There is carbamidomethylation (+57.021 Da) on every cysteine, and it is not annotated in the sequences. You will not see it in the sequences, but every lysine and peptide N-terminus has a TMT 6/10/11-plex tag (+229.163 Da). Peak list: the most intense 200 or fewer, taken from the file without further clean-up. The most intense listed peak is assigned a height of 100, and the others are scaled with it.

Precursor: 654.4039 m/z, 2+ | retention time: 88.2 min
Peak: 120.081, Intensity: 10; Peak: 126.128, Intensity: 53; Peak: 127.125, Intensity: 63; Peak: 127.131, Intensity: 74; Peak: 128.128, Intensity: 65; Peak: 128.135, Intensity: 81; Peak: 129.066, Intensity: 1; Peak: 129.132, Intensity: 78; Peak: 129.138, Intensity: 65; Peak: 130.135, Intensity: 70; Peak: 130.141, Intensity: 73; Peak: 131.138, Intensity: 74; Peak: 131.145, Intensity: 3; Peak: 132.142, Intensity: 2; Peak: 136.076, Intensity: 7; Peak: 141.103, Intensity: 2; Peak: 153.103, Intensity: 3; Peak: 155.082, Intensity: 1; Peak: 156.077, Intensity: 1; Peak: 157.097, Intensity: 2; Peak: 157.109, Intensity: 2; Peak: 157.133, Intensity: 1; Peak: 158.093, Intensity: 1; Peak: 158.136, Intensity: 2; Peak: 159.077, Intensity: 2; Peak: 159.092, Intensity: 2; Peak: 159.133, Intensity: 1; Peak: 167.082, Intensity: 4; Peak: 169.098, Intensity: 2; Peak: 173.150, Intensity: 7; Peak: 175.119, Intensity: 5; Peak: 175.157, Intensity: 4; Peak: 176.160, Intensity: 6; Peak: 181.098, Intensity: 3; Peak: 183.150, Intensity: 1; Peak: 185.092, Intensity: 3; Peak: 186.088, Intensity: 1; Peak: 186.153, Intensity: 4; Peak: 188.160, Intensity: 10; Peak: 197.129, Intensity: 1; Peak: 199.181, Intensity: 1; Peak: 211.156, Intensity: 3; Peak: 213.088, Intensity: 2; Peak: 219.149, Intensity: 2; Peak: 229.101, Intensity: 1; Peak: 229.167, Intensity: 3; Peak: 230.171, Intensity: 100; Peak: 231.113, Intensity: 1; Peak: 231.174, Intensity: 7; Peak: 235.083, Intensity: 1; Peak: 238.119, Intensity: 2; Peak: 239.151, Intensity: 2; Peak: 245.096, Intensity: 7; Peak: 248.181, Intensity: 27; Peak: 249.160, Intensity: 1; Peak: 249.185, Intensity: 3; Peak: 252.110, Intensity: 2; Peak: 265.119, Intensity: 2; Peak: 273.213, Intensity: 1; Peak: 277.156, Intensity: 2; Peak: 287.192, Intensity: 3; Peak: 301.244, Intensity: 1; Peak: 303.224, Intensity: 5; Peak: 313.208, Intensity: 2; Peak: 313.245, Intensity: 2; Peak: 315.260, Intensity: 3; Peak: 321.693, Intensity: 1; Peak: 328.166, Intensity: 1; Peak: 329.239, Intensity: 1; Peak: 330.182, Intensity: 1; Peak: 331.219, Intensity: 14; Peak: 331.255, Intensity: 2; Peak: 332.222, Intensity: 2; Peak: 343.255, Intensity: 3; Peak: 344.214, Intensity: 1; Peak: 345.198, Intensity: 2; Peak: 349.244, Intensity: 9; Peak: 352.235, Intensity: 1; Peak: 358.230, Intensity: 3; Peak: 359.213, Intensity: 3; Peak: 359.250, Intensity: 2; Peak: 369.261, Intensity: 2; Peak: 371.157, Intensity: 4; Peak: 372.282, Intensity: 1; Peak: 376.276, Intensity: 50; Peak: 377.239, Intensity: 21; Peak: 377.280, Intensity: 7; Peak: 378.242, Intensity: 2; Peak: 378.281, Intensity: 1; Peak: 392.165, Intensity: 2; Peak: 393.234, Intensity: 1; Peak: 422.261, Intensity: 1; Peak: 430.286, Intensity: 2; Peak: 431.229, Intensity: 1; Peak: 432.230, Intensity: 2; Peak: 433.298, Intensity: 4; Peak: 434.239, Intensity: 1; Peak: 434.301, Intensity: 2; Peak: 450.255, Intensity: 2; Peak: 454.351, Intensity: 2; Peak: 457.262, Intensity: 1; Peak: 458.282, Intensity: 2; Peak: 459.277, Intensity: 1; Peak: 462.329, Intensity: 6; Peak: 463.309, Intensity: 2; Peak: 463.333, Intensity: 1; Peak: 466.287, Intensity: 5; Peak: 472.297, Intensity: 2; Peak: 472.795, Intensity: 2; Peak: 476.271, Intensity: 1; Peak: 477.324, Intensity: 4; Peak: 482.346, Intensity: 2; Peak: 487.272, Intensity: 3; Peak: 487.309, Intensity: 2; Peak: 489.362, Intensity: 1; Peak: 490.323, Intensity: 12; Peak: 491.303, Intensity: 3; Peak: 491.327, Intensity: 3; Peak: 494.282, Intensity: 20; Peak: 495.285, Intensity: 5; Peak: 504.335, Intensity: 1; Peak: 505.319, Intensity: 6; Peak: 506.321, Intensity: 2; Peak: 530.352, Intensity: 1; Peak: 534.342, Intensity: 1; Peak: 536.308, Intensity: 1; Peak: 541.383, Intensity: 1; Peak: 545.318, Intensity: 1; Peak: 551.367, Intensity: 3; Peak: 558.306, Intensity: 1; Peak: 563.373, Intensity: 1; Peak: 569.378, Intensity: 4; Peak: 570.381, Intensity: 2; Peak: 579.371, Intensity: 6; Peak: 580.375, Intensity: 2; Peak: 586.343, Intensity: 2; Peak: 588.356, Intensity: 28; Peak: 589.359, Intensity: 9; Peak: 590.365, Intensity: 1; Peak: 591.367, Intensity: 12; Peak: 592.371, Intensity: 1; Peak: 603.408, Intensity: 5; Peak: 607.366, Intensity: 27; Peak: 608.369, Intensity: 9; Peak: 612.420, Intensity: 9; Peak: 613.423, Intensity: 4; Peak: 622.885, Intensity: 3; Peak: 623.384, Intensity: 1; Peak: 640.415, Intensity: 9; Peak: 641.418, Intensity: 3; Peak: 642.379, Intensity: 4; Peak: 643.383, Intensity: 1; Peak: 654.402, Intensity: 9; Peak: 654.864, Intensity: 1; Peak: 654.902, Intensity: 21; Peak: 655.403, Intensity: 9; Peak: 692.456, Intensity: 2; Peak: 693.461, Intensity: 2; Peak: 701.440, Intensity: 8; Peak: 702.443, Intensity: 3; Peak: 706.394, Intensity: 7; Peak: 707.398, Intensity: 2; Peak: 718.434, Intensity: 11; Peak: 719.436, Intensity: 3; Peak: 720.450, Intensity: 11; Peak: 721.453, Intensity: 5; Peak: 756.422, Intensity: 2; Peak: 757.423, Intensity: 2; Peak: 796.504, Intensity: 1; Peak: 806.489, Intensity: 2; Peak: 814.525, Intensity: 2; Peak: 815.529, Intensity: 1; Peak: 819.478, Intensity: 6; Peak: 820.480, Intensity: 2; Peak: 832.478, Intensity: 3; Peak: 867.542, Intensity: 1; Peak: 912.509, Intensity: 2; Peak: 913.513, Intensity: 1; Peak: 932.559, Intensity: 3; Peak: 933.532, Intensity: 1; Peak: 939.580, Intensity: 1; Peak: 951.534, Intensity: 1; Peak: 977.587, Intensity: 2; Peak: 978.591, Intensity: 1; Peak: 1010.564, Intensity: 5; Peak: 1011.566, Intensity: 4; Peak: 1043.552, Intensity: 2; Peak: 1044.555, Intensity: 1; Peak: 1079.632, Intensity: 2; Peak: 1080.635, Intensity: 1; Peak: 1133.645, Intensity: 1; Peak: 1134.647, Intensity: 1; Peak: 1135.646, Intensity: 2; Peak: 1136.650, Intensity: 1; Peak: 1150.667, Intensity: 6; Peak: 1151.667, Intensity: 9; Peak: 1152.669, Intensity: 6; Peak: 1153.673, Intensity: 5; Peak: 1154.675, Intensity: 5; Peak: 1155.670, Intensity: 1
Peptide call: TYLLPDK
Conf.: secure, 99%
Alternative assignments: nothing close
Mods: only the fixed ones | Chemical formula: C56[13C]8H104N10[15N]2O16 | Monoisotopic mass: 1306.7902 Da | Precursor mass error: +2.3 ppm | Residues the ladder does not order: none
Ion assignments:
reporter ion	126.128
reporter ion	127.125
reporter ion	127.131
reporter ion	128.128
reporter ion	128.135
reporter ion	129.132
reporter ion	129.138
reporter ion	130.135
reporter ion	130.141
reporter ion	131.138
reporter ion	131.145
reporter ion M+1	132.142
Imm-Y	136.076
whole tag	230.171
whole tag M+1	231.174
a1	303.224
b1	331.219
b1 M+1	332.222
y1-NH3	359.250
y1	376.276
y1 M+1	377.280
y1 M+2	378.281
a2	466.287
b2-H2O	476.271
y2	491.303
b2	494.282
b2 M+1	495.285
a3	579.371
a3 M+1	580.375
y3	588.356
y3 M+1	589.359
y3 M+2	590.365
b3	607.366
b3 M+1	608.369
precursor^2+	654.402
a4	692.456
a4 M+1	693.461
y4	701.440
y4 M+1	702.443
b4	720.450
b4 M+1	721.453
y5	814.525
y5 M+1	815.529
y6	977.587
y6 M+1	978.591

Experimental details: The sample material stems from Mus musculus. Sample details: material: spinal cord, Triton X-100 insoluble fraction; extract: 0.5% Triton X-100 insoluble fraction. Proteins were subjected to digestion with trypsin. Note that the instrument was Orbitrap Fusion Lumos.